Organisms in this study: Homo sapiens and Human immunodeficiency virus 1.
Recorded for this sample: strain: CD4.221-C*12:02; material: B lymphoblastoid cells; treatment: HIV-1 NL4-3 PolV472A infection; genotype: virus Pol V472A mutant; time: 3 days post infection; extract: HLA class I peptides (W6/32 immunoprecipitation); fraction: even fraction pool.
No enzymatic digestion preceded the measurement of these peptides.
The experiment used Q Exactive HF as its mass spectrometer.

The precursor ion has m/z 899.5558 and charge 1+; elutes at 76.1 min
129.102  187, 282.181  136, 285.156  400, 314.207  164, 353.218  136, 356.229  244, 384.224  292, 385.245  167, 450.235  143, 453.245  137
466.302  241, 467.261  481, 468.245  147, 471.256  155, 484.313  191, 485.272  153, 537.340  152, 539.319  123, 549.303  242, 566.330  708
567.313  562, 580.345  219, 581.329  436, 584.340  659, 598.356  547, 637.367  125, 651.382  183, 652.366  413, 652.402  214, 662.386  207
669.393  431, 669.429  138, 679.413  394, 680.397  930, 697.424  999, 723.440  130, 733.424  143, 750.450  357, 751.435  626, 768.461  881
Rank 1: VANVSLLAL
Probability: 0.99
Modified residues: none | Error: -0.3 ppm | Cleavages seen: 6 of 8 | From protein: Small ribosomal subunit protein uS12 (RPS23, P62266) | Species: Homo sapiens | Measured neutral mass: 898.549 Da | Residues the ladder does not order: V1-N3
Fragment matches:
* 285.156 = b3
* 314.207 = int(SLL)
* 356.229 = a4
* 384.224 = b4
* 385.245 = int(SLLA)
* 453.245 = b5-H2O
* 471.256 = b5
* 566.330 = b6-H2O
* 567.313 = b6-NH3
* 584.340 = b6
* 669.429 = a7
* 679.413 = b7-H2O
* 680.397 = b7-NH3
* 697.424 = b7
* 750.450 = b8-H2O
* 751.435 = b8-NH3
* 768.461 = b8